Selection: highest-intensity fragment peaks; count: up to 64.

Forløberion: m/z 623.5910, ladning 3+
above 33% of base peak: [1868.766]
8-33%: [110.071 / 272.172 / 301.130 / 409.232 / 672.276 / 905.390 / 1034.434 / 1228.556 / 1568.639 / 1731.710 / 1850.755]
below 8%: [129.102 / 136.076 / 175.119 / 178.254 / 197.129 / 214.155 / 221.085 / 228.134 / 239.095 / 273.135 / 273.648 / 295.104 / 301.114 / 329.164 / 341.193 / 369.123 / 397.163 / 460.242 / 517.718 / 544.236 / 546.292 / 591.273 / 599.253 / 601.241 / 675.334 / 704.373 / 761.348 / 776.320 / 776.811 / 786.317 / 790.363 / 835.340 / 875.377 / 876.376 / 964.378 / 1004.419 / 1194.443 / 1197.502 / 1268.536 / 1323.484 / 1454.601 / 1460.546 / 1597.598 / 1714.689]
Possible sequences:
  HYNGEAYEDDEHHPR [0.99]
PTMs: none
Chemical formula: C79H105N25O29
Calculated mass: 1867.7510 Da
Precursor mass error: +0.1 ppm
Matched intensity: 82%
Backbone bonds with an ion: 13 of 14
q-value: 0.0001
Protein's organism: Homo sapiens
Ion assignments:
110.071 → imm(H)
136.076 → imm(Y)
175.119 → y1+
272.172 → y2+
273.135 → a2+
273.648 → y4++
301.114 → int(NGE)
301.130 → b2+
329.164 → y5-H2O++
397.163 → b3-H2O+
409.232 → y3+
517.718 → y8++
546.292 → y4+
599.253 → y9++
601.241 → b5+
672.276 → b6+
675.334 → y5+
776.320 → y13-NH3++
790.363 → y6+
835.340 → b7+
905.390 → y7+
964.378 → b8+
1034.434 → y8+
1194.443 → b10+
1197.502 → y9+
1268.536 → y10+
1323.484 → b11+
1454.601 → y12+
1460.546 → b12+
1568.639 → y13+
1597.598 → b13+
1714.689 → y14-NH3+
1731.710 → y14+
1868.766 → precursor+

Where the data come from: Source species: Homo sapiens. Recorded for this sample: strain: Jurkat T cells with heavy-labelled Raji B cells; material: PD-1-OST affinity-purified complexes from cell lysate; extract: Strep-Tactin affinity purification. Digestion: trypsin. Instrument for these spectra: Orbitrap Fusion Lumos. Note that fragments of known charge are reported as if singly charged.